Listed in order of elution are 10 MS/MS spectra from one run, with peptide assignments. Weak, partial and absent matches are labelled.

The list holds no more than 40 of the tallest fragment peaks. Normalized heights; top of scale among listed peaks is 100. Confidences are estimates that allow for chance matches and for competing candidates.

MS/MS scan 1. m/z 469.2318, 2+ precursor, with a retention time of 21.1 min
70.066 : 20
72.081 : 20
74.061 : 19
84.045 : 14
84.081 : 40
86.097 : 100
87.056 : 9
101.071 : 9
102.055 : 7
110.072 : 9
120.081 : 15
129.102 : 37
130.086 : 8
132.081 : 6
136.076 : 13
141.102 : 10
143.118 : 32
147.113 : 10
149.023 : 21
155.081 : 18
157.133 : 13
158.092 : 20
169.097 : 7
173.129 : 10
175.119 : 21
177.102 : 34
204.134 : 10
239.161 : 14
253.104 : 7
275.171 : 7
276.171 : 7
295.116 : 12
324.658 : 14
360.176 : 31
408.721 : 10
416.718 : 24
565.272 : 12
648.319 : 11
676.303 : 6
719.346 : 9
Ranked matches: {"[Carbamidomethyl]-IAMGAFDR": 0.35}
Ion assignments:
imm L/I: 86.097
imm F: 120.081
a1: 143.118
y1-NH3: 158.092
y1: 175.119
y5: 565.272
b6: 648.319

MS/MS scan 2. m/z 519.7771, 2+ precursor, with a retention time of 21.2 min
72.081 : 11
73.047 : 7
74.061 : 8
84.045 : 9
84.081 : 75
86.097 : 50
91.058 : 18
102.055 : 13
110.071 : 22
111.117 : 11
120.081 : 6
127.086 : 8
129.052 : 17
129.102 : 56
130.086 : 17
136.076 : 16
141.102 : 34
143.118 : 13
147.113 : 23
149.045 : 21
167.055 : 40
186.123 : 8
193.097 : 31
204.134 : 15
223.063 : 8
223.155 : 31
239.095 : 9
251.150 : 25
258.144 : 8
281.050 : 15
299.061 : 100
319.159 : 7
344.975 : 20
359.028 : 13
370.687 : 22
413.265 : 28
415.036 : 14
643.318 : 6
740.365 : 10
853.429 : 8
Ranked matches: {"[Carbamidomethyl]-KYEATLEK": 0.35}
Ion assignments:
imm T: 74.061
imm E-H2O: 84.045
imm K-NH3: 84.081
imm L/I: 86.097
imm E: 102.055
y1-H2O: 129.102
y1-NH3: 130.086
imm Y: 136.076
y1: 147.113
b1: 186.123
y2-H2O: 258.144
y7: 853.429

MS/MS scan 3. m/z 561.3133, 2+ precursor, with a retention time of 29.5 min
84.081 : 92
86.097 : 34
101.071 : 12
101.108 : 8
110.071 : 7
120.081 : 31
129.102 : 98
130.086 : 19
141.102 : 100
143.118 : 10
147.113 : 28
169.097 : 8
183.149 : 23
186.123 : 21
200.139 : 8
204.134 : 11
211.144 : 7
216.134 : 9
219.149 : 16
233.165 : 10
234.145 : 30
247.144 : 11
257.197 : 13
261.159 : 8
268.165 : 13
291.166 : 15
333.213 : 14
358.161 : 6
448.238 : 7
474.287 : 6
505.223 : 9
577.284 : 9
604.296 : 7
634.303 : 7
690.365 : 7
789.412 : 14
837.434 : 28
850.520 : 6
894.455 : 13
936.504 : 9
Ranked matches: no confident match

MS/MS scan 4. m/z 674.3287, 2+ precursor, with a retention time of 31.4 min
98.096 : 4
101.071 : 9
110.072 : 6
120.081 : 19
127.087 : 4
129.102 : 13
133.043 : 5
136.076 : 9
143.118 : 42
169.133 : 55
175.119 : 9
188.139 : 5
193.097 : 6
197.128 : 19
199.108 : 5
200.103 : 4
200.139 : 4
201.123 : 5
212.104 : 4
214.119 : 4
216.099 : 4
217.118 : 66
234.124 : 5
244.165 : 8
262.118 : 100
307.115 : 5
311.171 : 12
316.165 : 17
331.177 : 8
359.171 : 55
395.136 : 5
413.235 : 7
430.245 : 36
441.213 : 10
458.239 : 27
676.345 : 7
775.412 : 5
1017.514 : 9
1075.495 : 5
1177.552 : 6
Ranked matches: {"[Carbamidomethyl]-IC[Carbamidomethyl]NQVLVC[Carbamidomethyl]ER": 0.40}
Ion assignments:
imm Q: 101.071
imm C(cam): 133.043
a1: 143.118
y1: 175.119
y5: 676.345
y6: 775.412
y8: 1017.514
y9: 1177.552

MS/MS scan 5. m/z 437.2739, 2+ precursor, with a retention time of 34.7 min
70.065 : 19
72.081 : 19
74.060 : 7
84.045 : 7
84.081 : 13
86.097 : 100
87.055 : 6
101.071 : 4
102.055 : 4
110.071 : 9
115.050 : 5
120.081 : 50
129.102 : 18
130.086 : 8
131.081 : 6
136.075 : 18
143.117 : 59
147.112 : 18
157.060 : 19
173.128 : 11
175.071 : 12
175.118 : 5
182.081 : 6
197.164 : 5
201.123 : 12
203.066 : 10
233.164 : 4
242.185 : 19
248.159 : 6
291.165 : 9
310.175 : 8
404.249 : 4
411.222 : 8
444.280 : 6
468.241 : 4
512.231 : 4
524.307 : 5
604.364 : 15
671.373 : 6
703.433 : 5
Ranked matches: {"[Carbamidomethyl]-LVSLIGSK": 0.75}
Ion assignments:
imm V: 72.081
imm K-NH3: 84.081
imm L/I: 86.097
y1-H2O: 129.102
y1-NH3: 130.086
a1: 143.117
y1: 147.112
int(SL-CO): 173.128
int(SL): 201.123
a2: 242.185
y3: 291.165
y4: 404.249
y6: 604.364
y7: 703.433

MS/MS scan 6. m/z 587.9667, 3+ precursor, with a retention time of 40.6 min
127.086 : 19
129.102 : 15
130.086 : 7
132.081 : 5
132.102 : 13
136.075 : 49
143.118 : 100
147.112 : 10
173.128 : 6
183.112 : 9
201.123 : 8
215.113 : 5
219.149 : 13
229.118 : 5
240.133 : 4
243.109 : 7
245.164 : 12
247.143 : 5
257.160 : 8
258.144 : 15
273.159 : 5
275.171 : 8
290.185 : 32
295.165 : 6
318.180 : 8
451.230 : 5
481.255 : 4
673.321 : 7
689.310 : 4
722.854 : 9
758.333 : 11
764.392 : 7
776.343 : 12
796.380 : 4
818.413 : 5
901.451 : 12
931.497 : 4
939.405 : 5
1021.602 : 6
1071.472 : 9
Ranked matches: {"[Carbamidomethyl]-LFVEDSIHDQFVQK": 0.70}
Ion assignments:
y1-H2O: 129.102
y1-NH3: 130.086
a1: 143.118
y1: 147.112
int(SI-CO): 173.128
int(SI-H2O): 183.112
int(SI): 201.123
int(FV-CO): 219.149
int(VE): 229.118
int(FV): 247.143
y2-H2O: 257.160
y2-NH3: 258.144
y2: 275.171
a2: 290.185
b2: 318.180
y7²⁺: 451.230
y11²⁺: 673.321
y12²⁺: 722.854
y6: 764.392
y7: 901.451

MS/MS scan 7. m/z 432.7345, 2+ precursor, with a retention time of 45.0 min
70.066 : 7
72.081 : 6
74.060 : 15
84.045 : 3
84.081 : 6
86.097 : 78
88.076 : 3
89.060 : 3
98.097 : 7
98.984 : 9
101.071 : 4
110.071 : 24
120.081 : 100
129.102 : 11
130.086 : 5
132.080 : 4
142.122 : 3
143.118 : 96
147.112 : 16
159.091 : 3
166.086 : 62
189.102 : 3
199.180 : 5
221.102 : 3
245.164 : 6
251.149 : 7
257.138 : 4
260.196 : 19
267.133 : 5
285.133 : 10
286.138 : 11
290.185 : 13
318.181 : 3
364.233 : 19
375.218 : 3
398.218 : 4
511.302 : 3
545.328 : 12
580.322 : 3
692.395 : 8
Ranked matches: {"LLHFSTF": 0.90}
Ion assignments:
imm T: 74.060
imm L/I: 86.097
imm H: 110.071
imm F: 120.081
y1: 166.086
a2: 199.180
int(LH): 251.149
int(HF-CO): 257.138
y2: 267.133
int(HF): 285.133
b3: 364.233
int(LHF): 398.218
b4: 511.302
b5-H2O: 580.322

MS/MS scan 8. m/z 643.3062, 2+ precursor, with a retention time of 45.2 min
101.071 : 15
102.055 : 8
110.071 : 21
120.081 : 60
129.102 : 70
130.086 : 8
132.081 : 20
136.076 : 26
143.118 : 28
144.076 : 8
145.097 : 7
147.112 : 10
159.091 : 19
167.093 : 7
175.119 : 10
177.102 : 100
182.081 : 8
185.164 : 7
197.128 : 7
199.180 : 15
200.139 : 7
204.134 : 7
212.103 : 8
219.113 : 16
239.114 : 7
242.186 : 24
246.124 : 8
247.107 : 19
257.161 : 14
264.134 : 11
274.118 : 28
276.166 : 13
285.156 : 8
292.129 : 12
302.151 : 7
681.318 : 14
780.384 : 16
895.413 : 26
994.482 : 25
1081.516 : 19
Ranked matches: {"[Carbamidomethyl]-FSVDVFEETR": 0.80}
Ion assignments:
imm E: 102.055
imm F: 120.081
y1: 175.119
a1: 177.102
a2: 264.134
b2-H2O: 274.118
y2: 276.166
b2: 292.129
y5: 681.318
y6: 780.384
y7: 895.413
y8: 994.482
y9: 1081.516

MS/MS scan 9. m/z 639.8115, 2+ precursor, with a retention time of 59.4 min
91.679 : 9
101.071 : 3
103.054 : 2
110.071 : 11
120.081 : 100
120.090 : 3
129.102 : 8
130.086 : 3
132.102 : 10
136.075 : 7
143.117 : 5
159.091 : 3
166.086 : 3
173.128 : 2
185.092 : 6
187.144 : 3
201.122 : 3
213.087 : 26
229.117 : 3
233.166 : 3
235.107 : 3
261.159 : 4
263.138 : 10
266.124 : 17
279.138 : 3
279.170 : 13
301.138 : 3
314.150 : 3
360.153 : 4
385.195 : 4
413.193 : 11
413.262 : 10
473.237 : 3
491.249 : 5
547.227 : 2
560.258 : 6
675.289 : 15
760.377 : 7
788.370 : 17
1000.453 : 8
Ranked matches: {"AGHFFDLPDFL": 0.99}
Ion assignments:
a2: 101.071
imm H: 110.071
imm F: 120.081
y1: 132.102
int(PD-CO): 185.092
int(DL-CO): 201.122
int(PD): 213.087
int(DL): 229.117
y2-H2O: 261.159
b3: 266.124
y2: 279.170
int(PDF): 360.153
a4: 385.195
b4: 413.193
y4-H2O: 473.237
y4: 491.249
int(HFFD): 547.227
b5: 560.258
b6: 675.289
a7: 760.377
b7: 788.370
b9: 1000.453

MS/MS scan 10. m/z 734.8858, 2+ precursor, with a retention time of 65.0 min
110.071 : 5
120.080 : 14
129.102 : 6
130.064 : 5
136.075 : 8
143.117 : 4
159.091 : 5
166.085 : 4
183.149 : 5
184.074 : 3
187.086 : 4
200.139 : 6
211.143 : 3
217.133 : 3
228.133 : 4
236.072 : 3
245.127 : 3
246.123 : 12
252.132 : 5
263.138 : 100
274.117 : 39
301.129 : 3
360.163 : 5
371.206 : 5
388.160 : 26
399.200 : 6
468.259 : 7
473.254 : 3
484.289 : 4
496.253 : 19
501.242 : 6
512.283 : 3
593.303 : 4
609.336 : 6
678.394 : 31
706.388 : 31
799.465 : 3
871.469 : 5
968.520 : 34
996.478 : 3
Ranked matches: {"SWNLPPGPFPIPF": 0.99}
Ion assignments:
imm F: 120.080
imm W: 159.091
y1: 166.085
int(LP-CO): 183.149
int(NL-CO): 200.139
int(LP): 211.143
int(NL): 228.133
y2-H2O: 245.127
a2: 246.123
int(PPG): 252.132
y2: 263.138
b2: 274.117
int(WN): 301.129
a3: 360.163
b3: 388.160
int(PGPF): 399.200
int(PPGPF): 496.253
b4: 501.242
int(PPGPFP): 593.303
int(PGPFPI): 609.336
y8: 871.469
y9: 968.520

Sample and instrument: Conditions of this sample: material: liver. Digested with trypsin. Acquired with HCD fragmentation.